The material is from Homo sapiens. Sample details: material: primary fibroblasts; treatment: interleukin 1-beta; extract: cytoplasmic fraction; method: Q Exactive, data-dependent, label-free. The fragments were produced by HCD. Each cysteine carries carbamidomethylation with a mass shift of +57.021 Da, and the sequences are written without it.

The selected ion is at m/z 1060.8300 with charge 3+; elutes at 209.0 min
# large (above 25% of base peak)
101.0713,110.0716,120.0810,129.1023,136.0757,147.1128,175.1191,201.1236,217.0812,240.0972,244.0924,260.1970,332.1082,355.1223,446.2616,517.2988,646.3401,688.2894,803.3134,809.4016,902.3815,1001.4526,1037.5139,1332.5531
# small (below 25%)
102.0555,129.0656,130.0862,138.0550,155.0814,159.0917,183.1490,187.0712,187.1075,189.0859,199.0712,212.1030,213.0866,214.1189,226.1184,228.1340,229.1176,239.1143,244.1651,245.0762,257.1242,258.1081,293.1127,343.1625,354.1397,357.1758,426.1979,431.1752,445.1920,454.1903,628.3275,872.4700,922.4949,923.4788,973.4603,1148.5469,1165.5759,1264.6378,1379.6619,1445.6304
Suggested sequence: GTREEDDVVSEDLVQ[+0.9840]QDVQDLYEAGELK, 50%; else GTREEDDVVSEDLVQQ[+0.9840]DVQDLYEAGELK, 30%; else GTREEDDVVSEDLVQQDVQDLYEAGELK with an M+1 precursor, 20%
Neutral mass: 3179.468 Da
Peak labels (top candidate):
101.0713	Q immonium
102.0555	E immonium
129.0656	internal AG
129.1023	y1-H2O
130.0862	y1-NH3
136.0757	Y immonium
147.1128	y1
187.0712	internal GE
187.1075	internal VS
189.0859	internal SE-CO
199.0712	internal SE-H2O
201.1236	internal DL-CO
217.0812	internal SE
228.1340	internal VQ
229.1176	internal DL
244.0924	internal QD
245.0762	internal ED
258.1081	internal Q[+0.9840]Q
260.1970	y2
293.1127	internal YE
332.1082	internal SED
343.1625	internal QDV
357.1758	internal VQ[+0.9840]Q
431.1752	internal VSED
445.1920	internal SEDL
446.2616	y4
517.2988	y5
628.3275	y6-H2O
646.3401	y6
688.2894	b6
803.3134	b7
809.4016	y7
902.3815	b8
922.4949	y8
973.4603	y17-H2O^2+
1001.4526	b9
1037.5139	y9
1148.5469	y10-NH3
1165.5759	y10
1264.6378	y11
1332.5531	b12
1379.6619	y12
1445.6304	b13